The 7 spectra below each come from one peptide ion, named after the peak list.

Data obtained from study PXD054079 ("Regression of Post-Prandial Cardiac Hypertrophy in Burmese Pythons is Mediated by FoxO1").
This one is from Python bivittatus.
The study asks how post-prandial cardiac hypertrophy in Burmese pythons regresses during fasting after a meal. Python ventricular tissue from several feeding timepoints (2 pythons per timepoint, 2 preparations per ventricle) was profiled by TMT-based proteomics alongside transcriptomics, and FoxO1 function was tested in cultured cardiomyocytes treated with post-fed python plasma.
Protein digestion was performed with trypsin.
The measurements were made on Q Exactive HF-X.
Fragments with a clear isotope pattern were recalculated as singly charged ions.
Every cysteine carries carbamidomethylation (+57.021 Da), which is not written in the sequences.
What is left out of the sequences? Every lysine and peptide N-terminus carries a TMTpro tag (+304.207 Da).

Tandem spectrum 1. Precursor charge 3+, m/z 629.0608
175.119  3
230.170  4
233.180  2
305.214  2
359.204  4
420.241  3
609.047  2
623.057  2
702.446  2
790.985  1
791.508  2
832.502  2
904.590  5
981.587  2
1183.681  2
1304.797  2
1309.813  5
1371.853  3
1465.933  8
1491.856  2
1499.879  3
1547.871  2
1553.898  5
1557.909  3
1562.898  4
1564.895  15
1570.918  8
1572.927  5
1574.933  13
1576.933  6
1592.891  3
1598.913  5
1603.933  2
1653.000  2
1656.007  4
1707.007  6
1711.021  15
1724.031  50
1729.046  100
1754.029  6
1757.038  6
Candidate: DKEIKPSR
Match confidence: very likely
Peak identities:
175.119  3 (y1)
230.170  4 (none)
233.180  2 (none)
305.214  2 (whole tag)
359.204  4 (y3)
420.241  3 (b1)
609.047  2 (none)
623.057  2 (precursor-H2O+++)
702.446  2 (none)
790.985  1 (none)
791.508  2 (y4)
832.502  2 (none)
904.590  5 (y5)
981.587  2 (b3)
1183.681  2 (none)
1304.797  2 (none)
1309.813  5 (none)
1371.853  3 (none)
1465.933  8 (y7)
1491.856  2 (none)
1499.879  3 (none)
1547.871  2 (none)
1553.898  5 (none)
1557.909  3 (none)
1562.898  4 (none)
1564.895  15 (none)
1570.918  8 (none)
1572.927  5 (none)
1574.933  13 (none)
1576.933  6 (none)
1592.891  3 (none)
1598.913  5 (none)
1603.933  2 (none)
1653.000  2 (none)
1656.007  4 (none)
1707.007  6 (none)
1711.021  15 (none)
1724.031  50 (none)
1729.046  100 (none)
1754.029  6 (none)
1757.038  6 (none)

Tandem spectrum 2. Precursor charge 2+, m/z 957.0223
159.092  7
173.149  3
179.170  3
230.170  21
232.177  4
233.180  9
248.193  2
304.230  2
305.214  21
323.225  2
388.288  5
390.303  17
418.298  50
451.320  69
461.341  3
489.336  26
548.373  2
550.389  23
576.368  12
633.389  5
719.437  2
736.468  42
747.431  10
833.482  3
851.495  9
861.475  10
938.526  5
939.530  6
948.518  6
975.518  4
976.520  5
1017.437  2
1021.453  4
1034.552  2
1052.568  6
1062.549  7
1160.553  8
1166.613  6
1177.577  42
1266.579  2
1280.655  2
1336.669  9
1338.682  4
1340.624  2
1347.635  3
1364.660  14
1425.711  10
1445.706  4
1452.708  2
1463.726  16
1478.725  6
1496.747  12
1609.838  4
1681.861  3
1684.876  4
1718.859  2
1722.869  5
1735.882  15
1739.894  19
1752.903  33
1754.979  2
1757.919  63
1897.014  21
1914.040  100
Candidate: LASGNNNSDWVK
Match confidence: near certain
Peak identities:
159.092  7 (imm. W)
173.149  3 (none)
179.170  3 (none)
230.170  21 (none)
232.177  4 (none)
233.180  9 (none)
248.193  2 (none)
304.230  2 (none)
305.214  21 (whole tag)
323.225  2 (none)
388.288  5 (none)
390.303  17 (a1)
418.298  50 (b1)
451.320  69 (y1)
461.341  3 (a2)
489.336  26 (b2)
548.373  2 (a3)
550.389  23 (y2)
576.368  12 (b3)
633.389  5 (b4)
719.437  2 (y3-NH3)
736.468  42 (y3)
747.431  10 (b5)
833.482  3 (y4-H2O)
851.495  9 (y4)
861.475  10 (b6)
938.526  5 (y5)
939.530  6 (none)
948.518  6 (none)
975.518  4 (b7)
976.520  5 (b7 isotope)
1017.437  2 (none)
1021.453  4 (none)
1034.552  2 (y6-H2O)
1052.568  6 (y6)
1062.549  7 (b8)
1160.553  8 (b9-NH3)
1166.613  6 (y7)
1177.577  42 (b9)
1266.579  2 (none)
1280.655  2 (y8)
1336.669  9 (none)
1338.682  4 (none)
1340.624  2 (none)
1347.635  3 (none)
1364.660  14 (none)
1425.711  10 (none)
1445.706  4 (b11-NH3)
1452.708  2 (none)
1463.726  16 (none)
1478.725  6 (y11-NH3)
1496.747  12 (none)
1609.838  4 (none)
1681.861  3 (none)
1684.876  4 (none)
1718.859  2 (none)
1722.869  5 (none)
1735.882  15 (none)
1739.894  19 (none)
1752.903  33 (none)
1754.979  2 (none)
1757.919  63 (none)
1897.014  21 (none)
1914.040  100 (none)

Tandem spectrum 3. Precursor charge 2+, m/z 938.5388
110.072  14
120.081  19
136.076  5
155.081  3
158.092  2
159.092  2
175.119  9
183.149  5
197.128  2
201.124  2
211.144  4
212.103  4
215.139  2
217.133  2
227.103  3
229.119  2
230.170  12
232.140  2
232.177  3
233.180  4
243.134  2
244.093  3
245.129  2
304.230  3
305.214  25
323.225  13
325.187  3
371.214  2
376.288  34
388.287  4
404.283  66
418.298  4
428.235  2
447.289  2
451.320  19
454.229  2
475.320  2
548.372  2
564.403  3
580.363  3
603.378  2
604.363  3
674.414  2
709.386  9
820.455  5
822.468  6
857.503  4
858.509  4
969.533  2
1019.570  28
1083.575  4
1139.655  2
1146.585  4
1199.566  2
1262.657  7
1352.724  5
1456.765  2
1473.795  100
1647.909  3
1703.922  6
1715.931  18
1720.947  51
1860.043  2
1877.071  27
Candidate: VPINEPFISMVIGR
Match confidence: very likely
Peak identities:
110.072  14 (none)
120.081  19 (imm. F)
136.076  5 (none)
155.081  3 (none)
158.092  2 (y1-NH3)
159.092  2 (none)
175.119  9 (y1)
183.149  5 (none)
197.128  2 (none)
201.124  2 (none)
211.144  4 (none)
212.103  4 (none)
215.139  2 (none)
217.133  2 (none)
227.103  3 (none)
229.119  2 (none)
230.170  12 (none)
232.140  2 (y2)
232.177  3 (none)
233.180  4 (none)
243.134  2 (none)
244.093  3 (none)
245.129  2 (none)
304.230  3 (none)
305.214  25 (whole tag)
323.225  13 (none)
325.187  3 (internal-PIN)
371.214  2 (none)
376.288  34 (a1)
388.287  4 (none)
404.283  66 (b1)
418.298  4 (none)
428.235  2 (none)
447.289  2 (none)
451.320  19 (none)
454.229  2 (internal-PINE)
475.320  2 (none)
548.372  2 (none)
564.403  3 (none)
580.363  3 (none)
603.378  2 (none)
604.363  3 (none)
674.414  2 (none)
709.386  9 (none)
820.455  5 (none)
822.468  6 (none)
857.503  4 (b5)
858.509  4 (b5 isotope)
969.533  2 (none)
1019.570  28 (y9)
1083.575  4 (none)
1139.655  2 (none)
1146.585  4 (none)
1199.566  2 (none)
1262.657  7 (y11)
1352.724  5 (none)
1456.765  2 (none)
1473.795  100 (none)
1647.909  3 (none)
1703.922  6 (none)
1715.931  18 (none)
1720.947  51 (none)
1860.043  2 (none)
1877.071  27 (none)

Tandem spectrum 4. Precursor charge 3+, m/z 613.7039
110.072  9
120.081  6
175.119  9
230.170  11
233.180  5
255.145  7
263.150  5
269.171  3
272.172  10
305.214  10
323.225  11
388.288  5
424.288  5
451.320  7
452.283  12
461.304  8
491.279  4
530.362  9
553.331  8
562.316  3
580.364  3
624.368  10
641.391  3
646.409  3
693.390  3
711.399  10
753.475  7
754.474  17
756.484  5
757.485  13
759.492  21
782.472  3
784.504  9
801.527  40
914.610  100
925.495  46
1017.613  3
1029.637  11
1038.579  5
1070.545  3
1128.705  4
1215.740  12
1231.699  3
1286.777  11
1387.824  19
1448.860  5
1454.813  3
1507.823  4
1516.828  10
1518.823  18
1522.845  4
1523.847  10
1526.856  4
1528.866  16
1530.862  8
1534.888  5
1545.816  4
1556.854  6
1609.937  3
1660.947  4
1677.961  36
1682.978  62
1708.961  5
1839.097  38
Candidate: FTASVDIPKPR
Match confidence: near certain
Peak identities:
110.072  9 (none)
120.081  6 (imm. F)
175.119  9 (y1)
230.170  11 (none)
233.180  5 (none)
255.145  7 (y2-NH3)
263.150  5 (none)
269.171  3 (none)
272.172  10 (y2)
305.214  10 (whole tag)
323.225  11 (none)
388.288  5 (none)
424.288  5 (a1)
451.320  7 (none)
452.283  12 (b1)
461.304  8 (none)
491.279  4 (none)
530.362  9 (internal-PK)
553.331  8 (b2)
562.316  3 (none)
580.364  3 (none)
624.368  10 (b3)
641.391  3 (none)
646.409  3 (none)
693.390  3 (b4-H2O)
711.399  10 (b4)
753.475  7 (none)
754.474  17 (none)
756.484  5 (none)
757.485  13 (none)
759.492  21 (none)
782.472  3 (none)
784.504  9 (y4-NH3)
801.527  40 (y4)
914.610  100 (y5)
925.495  46 (b6)
1017.613  3 (none)
1029.637  11 (y6)
1038.579  5 (b7)
1070.545  3 (none)
1128.705  4 (y7)
1215.740  12 (y8)
1231.699  3 (none)
1286.777  11 (y9)
1387.824  19 (y10)
1448.860  5 (none)
1454.813  3 (none)
1507.823  4 (none)
1516.828  10 (none)
1518.823  18 (none)
1522.845  4 (none)
1523.847  10 (none)
1526.856  4 (none)
1528.866  16 (none)
1530.862  8 (none)
1534.888  5 (none)
1545.816  4 (none)
1556.854  6 (none)
1609.937  3 (none)
1660.947  4 (none)
1677.961  36 (none)
1682.978  62 (none)
1708.961  5 (none)
1839.097  38 (precursor)

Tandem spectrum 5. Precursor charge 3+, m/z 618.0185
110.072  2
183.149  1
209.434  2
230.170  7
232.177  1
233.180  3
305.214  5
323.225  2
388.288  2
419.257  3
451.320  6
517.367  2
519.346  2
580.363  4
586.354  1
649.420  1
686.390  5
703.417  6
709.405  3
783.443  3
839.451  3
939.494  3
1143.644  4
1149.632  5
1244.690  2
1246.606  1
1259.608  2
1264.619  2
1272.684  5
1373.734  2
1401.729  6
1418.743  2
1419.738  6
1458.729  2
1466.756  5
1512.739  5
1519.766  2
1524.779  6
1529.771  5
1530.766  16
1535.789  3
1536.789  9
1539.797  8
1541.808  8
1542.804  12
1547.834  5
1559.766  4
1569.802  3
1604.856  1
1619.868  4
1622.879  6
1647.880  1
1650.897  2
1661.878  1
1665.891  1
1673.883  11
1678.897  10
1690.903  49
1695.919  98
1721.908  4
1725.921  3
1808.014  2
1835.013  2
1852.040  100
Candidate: NQRPLTEEEK
Match confidence: very likely
Peak identities:
110.072  2 (none)
183.149  1 (none)
209.434  2 (none)
230.170  7 (none)
232.177  1 (none)
233.180  3 (none)
305.214  5 (whole tag)
323.225  2 (none)
388.288  2 (none)
419.257  3 (b1)
451.320  6 (y1)
517.367  2 (none)
519.346  2 (none)
580.363  4 (y2)
586.354  1 (none)
649.420  1 (none)
686.390  5 (b3-NH3)
703.417  6 (b3)
709.405  3 (y3)
783.443  3 (b4-NH3)
839.451  3 (none)
939.494  3 (y5)
1143.644  4 (b7)
1149.632  5 (y7)
1244.690  2 (a8)
1246.606  1 (none)
1259.608  2 (none)
1264.619  2 (none)
1272.684  5 (b8)
1373.734  2 (a9)
1401.729  6 (b9)
1418.743  2 (none)
1419.738  6 (none)
1458.729  2 (none)
1466.756  5 (none)
1512.739  5 (none)
1519.766  2 (none)
1524.779  6 (none)
1529.771  5 (none)
1530.766  16 (none)
1535.789  3 (none)
1536.789  9 (none)
1539.797  8 (none)
1541.808  8 (none)
1542.804  12 (none)
1547.834  5 (none)
1559.766  4 (none)
1569.802  3 (none)
1604.856  1 (none)
1619.868  4 (none)
1622.879  6 (none)
1647.880  1 (none)
1650.897  2 (none)
1661.878  1 (none)
1665.891  1 (none)
1673.883  11 (none)
1678.897  10 (none)
1690.903  49 (none)
1695.919  98 (none)
1721.908  4 (none)
1725.921  3 (none)
1808.014  2 (none)
1835.013  2 (none)
1852.040  100 (precursor)

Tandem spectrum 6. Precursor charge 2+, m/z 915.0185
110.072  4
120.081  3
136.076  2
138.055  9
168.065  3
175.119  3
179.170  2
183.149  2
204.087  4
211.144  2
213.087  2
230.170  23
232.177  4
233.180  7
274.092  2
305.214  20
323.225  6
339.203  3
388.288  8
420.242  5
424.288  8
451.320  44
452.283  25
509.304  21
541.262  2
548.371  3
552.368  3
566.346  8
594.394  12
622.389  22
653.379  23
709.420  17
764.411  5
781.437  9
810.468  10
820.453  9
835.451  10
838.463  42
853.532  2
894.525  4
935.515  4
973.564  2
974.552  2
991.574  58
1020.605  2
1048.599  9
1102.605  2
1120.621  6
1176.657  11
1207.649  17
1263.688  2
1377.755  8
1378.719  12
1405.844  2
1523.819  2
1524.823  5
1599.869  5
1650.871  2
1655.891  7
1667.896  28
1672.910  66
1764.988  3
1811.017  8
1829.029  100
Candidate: FGISEPLQSDK
Match confidence: near certain
Peak identities:
110.072  4 (none)
120.081  3 (imm. F)
136.076  2 (none)
138.055  9 (none)
168.065  3 (none)
175.119  3 (none)
179.170  2 (none)
183.149  2 (internal-PL-CO)
204.087  4 (none)
211.144  2 (internal-PL)
213.087  2 (none)
230.170  23 (none)
232.177  4 (none)
233.180  7 (none)
274.092  2 (none)
305.214  20 (whole tag)
323.225  6 (none)
339.203  3 (internal-PLQ)
388.288  8 (none)
420.242  5 (none)
424.288  8 (a1)
451.320  44 (y1)
452.283  25 (b1)
509.304  21 (b2)
541.262  2 (internal-PLQSD)
548.371  3 (none)
552.368  3 (none)
566.346  8 (y2)
594.394  12 (a3)
622.389  22 (b3)
653.379  23 (y3)
709.420  17 (b4)
764.411  5 (y4-NH3)
781.437  9 (y4)
810.468  10 (a5)
820.453  9 (b5-H2O)
835.451  10 (none)
838.463  42 (b5)
853.532  2 (none)
894.525  4 (y5)
935.515  4 (b6)
973.564  2 (y6-H2O)
974.552  2 (y6-NH3)
991.574  58 (y6)
1020.605  2 (a7)
1048.599  9 (b7)
1102.605  2 (y7-H2O)
1120.621  6 (y7)
1176.657  11 (b8)
1207.649  17 (y8)
1263.688  2 (b9)
1377.755  8 (y10)
1378.719  12 (b10)
1405.844  2 (none)
1523.819  2 (none)
1524.823  5 (none)
1599.869  5 (none)
1650.871  2 (none)
1655.891  7 (none)
1667.896  28 (none)
1672.910  66 (none)
1764.988  3 (none)
1811.017  8 (none)
1829.029  100 (precursor)

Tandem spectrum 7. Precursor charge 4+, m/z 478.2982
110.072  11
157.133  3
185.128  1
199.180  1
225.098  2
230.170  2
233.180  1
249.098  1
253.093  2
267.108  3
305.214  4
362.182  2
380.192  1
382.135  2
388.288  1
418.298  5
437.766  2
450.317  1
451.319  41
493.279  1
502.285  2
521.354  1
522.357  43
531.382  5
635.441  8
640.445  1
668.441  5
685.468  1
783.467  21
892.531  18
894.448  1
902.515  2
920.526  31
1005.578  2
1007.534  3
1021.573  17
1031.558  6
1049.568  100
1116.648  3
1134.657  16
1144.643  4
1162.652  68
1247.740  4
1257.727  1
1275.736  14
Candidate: LLHDHELLLAK
Match confidence: near certain
Peak identities:
110.072  11 (imm. H)
157.133  3 (internal-LA-CO)
185.128  1 (internal-LA)
199.180  1 (none)
225.098  2 (internal-HD-CO)
230.170  2 (none)
233.180  1 (none)
249.098  1 (internal-HE-H2O)
253.093  2 (internal-HD)
267.108  3 (internal-HE)
305.214  4 (whole tag)
362.182  2 (internal-HEL-H2O)
380.192  1 (internal-HEL)
382.135  2 (internal-DHE)
388.288  1 (none)
418.298  5 (b1)
437.766  2 (none)
450.317  1 (none)
451.319  41 (y1)
493.279  1 (internal-HELL)
502.285  2 (none)
521.354  1 (none)
522.357  43 (y2)
531.382  5 (b2)
635.441  8 (y3)
640.445  1 (a3)
668.441  5 (b3)
685.468  1 (none)
783.467  21 (b4)
892.531  18 (a5)
894.448  1 (none)
902.515  2 (b5-H2O)
920.526  31 (b5)
1005.578  2 (none)
1007.534  3 (none)
1021.573  17 (a6)
1031.558  6 (b6-H2O)
1049.568  100 (b6)
1116.648  3 (none)
1134.657  16 (a7)
1144.643  4 (b7-H2O)
1162.652  68 (b7)
1247.740  4 (a8)
1257.727  1 (b8-H2O)
1275.736  14 (b8)